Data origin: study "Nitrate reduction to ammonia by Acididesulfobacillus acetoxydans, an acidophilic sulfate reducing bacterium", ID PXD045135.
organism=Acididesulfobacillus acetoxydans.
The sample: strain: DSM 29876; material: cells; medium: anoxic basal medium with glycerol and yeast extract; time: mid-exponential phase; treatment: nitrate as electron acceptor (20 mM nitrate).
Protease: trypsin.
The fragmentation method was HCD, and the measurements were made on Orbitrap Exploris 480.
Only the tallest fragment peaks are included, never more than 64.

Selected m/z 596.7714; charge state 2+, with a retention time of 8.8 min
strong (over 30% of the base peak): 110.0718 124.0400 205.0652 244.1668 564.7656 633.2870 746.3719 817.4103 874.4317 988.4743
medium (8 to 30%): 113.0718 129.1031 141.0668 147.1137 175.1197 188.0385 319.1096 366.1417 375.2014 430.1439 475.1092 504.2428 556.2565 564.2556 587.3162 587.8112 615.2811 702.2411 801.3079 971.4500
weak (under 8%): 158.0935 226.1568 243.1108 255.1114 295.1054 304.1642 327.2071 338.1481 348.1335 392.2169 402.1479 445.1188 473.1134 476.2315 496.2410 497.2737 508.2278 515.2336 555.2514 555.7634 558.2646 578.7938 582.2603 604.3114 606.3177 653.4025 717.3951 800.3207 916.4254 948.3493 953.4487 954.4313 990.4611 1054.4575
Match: GM(+15.99)NGAIEEAER - 99%
Monoisotopic mass: 1191.5190 Da | Mass error: +7.7 ppm | Share of listed intensity explained: 53% | Bonds covered: 9 of 10 | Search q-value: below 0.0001 | Protein: Cysteine synthase (DEACI_2343, A0A8S0XBV4)
Matched peaks: y9 988.4743 | y6 746.3719 | y5 633.2870 | y8 874.4317 | b2 205.0652 | y7 817.4103 | y4 504.2428 | y1 175.1197 | y3 375.2014 | y9-NH3 971.4500 | b8-NH3 801.3079 | b5-NH3 430.1439 | b3 319.1096 | y5-H2O 615.2811 | b2-CH4SO 141.0668 | b3-CH4SO 255.1114 | y2 304.1642 | y1-NH3 158.0935 | int NGA 243.1108